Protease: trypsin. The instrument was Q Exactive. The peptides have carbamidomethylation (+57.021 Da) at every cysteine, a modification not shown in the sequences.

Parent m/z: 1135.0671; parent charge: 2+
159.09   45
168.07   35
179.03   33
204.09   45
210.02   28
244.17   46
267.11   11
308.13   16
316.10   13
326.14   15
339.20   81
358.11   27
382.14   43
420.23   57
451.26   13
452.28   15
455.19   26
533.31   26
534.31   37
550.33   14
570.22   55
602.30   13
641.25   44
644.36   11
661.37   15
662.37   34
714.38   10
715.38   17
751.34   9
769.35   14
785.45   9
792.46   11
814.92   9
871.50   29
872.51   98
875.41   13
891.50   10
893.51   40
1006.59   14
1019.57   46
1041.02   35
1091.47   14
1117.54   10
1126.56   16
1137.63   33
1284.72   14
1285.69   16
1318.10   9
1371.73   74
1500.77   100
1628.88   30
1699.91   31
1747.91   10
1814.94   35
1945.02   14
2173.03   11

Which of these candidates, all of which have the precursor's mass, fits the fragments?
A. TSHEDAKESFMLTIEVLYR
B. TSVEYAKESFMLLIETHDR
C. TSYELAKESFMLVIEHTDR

A, which is TSHEDAKESFMLTIEVLYR. Series b and y, matched ions: 18 for A, 1 for B and 1 for C.

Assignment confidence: confident, 99%
Marked peaks: 451.26 y3, 550.33 y4, 792.46 y6, 893.51 y7, 1006.59 y8, 1137.63 y9, 1284.72 y10, 1371.73 y11, 1500.77 y12, 1628.88 y13, 1699.91 y14, 1814.94 y15, 1041.02 y17^2, 326.14 b3, 455.19 b4, 570.22 b5, 641.25 b6, 769.35 b7, 533.31 y4-NH3, 661.37 y5-H2O, 308.13 b3-H2O, 751.34 b7-H2O, 1126.56 p-NH3^2, 267.11 internal HE, 382.14 internal HED